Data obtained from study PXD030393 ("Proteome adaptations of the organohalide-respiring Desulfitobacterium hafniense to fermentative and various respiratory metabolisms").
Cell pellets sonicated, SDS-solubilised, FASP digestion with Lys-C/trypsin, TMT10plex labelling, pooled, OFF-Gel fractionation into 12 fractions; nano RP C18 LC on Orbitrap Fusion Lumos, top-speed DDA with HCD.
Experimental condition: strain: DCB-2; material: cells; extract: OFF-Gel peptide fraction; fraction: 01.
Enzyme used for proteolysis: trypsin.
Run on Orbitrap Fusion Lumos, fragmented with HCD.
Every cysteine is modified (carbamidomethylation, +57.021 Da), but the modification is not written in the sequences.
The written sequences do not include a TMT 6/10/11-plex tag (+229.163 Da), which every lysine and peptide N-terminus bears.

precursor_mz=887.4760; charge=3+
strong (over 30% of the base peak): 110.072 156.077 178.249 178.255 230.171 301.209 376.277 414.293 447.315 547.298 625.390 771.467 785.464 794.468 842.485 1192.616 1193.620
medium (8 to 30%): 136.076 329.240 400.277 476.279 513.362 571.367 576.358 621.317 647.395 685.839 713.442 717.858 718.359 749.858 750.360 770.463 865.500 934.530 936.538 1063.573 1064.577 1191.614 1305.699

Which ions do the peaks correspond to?
376.277 -> y1 +K, 447.315 -> y2 +A, 576.358 -> y3 +E, 647.395 -> y4 +A, 794.468 -> y5 +F, 865.500 -> y6 +A, 936.538 -> y7 +A, 329.240 -> b1 +V, 571.367 -> b3 +IE, 785.464 -> b5 +VD, 842.485 -> b6 +G, 547.298 -> b8++ +HN, 749.858 -> b11++ +M[Oxidation]EE, 110.072 -> imm(H), 230.171 -> tag ion, 750.360 -> b11++ isotope

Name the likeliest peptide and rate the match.
VIEVDGHNM[Oxidation]EELLAAFAEAK
Conf.: 99%

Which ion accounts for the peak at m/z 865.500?
The signal at m/z 865.500 is annotated y6: the last 6 residues (AFAEAK), charge 1+.

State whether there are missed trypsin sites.
The peptide contains none.

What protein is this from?
Transketolase domain protein (Dhaf_4745, B8FYY8), residues 205 to 224.

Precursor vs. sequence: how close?
Theory gives m/z 887.4717; the error is then +4.8 ppm.